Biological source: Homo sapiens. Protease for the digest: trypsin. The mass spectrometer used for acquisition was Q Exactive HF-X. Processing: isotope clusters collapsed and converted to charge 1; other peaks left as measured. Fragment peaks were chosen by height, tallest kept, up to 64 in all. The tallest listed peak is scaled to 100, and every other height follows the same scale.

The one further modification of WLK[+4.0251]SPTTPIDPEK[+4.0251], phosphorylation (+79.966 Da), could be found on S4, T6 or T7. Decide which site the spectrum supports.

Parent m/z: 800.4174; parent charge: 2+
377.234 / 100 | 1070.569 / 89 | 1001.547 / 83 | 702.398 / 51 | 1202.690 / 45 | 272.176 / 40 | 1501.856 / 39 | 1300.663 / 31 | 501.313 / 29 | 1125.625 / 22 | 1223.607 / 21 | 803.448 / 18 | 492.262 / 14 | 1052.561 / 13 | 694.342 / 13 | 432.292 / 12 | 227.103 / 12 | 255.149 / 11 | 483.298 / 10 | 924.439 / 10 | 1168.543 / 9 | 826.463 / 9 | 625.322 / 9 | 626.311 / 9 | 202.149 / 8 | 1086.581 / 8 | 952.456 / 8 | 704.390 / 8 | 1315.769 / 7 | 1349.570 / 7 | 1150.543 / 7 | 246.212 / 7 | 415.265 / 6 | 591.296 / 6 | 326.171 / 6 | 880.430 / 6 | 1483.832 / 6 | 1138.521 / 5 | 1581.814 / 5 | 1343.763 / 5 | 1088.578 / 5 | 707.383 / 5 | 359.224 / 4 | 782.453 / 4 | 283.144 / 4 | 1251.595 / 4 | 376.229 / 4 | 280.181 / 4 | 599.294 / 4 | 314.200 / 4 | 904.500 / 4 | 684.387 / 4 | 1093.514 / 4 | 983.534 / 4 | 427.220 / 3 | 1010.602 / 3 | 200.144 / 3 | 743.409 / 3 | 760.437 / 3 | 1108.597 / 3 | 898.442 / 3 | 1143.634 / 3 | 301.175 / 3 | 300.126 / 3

The modification is assigned to S4: WLK[+4.0251]S[+79.9663]PTTPIDPEK[+4.0251]. The observation of b4 at 599.294, y8 at 904.500 and y9 at 1001.547 is consistent with S4 and inconsistent with T6. On the basis of b4 at 599.294, y7 at 803.448 and y9 at 1001.547, the site that fits is S4, not T7.

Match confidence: firm, 99%
Assigned peaks: [(227.103, "PE internal"), (246.212, "LK[+4.0251] internal"), (272.176, "a2"), (280.181, "y2"), (300.126, "K[+4.0251]S[+79.9663] internal"), (326.171, "PID internal"), (359.224, "y3-H2O"), (377.234, "y3"), (415.265, "b3-NH3"), (427.220, "TPID internal"), (432.292, "b3"), (492.262, "y4"), (501.313, "b4-H3PO4"), (599.294, "b4"), (625.322, "PTTPID internal"), (684.387, "y6-H2O"), (702.398, "y6"), (707.383, "y12++"), (803.448, "y7"), (880.430, "b7-H2O"), (898.442, "b7"), (904.500, "y8"), (983.534, "y9-H2O"), (1001.547, "y9"), (1010.602, "b9-H3PO4"), (1070.569, "y10-H3PO4"), (1125.625, "b10-H3PO4"), (1150.543, "y10-H2O"), (1168.543, "y10"), (1202.690, "y11-H3PO4"), (1223.607, "b10"), (1300.663, "y11"), (1315.769, "y12-H3PO4")]